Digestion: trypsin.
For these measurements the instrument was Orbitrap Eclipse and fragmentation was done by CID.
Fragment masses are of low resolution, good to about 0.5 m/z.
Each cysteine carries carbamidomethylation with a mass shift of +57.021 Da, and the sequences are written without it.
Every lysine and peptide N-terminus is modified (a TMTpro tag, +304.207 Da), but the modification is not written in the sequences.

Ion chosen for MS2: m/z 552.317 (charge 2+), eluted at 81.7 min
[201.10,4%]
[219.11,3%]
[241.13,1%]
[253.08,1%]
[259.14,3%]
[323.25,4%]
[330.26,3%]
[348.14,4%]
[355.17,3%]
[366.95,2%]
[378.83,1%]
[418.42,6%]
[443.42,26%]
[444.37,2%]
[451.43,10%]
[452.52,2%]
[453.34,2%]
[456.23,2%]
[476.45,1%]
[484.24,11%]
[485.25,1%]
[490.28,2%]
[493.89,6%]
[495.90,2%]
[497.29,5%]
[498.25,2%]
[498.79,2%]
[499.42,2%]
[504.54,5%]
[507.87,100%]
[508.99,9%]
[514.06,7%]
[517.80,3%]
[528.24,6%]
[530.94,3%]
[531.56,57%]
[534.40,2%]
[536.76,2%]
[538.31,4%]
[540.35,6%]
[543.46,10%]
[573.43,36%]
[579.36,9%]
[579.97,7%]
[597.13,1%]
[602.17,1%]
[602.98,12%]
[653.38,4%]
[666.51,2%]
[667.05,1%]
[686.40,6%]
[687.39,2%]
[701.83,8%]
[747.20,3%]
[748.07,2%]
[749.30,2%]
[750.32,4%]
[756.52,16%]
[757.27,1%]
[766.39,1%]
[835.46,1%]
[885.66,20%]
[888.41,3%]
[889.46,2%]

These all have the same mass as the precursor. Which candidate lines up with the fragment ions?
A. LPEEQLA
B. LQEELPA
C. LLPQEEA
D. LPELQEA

The answer is C. Matched b and y ion counts: 2 for A, 2 for B, 9 for C and 5 for D.

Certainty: very strong
Fragment annotation:
219.11 → y2
348.14 → y3
573.43 → y5
686.40 → y6
418.42 → b1
531.56 → b2
756.52 → b4
885.66 → b5
201.10 → y2-18
330.26 → y3-18
543.46 → p-18^2+
687.39 → y6 iso1